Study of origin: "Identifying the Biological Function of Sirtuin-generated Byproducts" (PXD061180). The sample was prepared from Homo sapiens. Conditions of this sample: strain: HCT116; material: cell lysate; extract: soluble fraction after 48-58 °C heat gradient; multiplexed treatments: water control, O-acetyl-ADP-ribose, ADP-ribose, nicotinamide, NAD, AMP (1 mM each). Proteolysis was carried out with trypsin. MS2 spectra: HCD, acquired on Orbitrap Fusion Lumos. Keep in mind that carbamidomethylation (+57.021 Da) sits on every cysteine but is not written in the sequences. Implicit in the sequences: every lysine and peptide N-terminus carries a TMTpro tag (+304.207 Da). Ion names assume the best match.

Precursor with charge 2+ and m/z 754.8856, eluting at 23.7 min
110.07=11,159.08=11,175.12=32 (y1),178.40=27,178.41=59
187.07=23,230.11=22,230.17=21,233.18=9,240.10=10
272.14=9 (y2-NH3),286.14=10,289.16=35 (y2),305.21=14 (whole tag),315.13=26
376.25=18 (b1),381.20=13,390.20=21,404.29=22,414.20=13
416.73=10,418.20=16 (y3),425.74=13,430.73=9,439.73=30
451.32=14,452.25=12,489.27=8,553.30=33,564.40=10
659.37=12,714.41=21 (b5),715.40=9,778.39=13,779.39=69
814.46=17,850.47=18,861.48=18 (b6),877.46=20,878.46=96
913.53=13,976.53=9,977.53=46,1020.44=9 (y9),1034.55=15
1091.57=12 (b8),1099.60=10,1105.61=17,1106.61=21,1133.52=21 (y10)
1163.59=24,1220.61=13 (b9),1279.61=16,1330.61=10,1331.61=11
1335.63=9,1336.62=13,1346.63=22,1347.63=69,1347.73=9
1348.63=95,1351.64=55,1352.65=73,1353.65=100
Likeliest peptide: ALD[Dehydrated]GAFTEENR
Match probability: 0.40
Other contenders: something unlisted [0.60]
Neutral mass: 1507.757 Da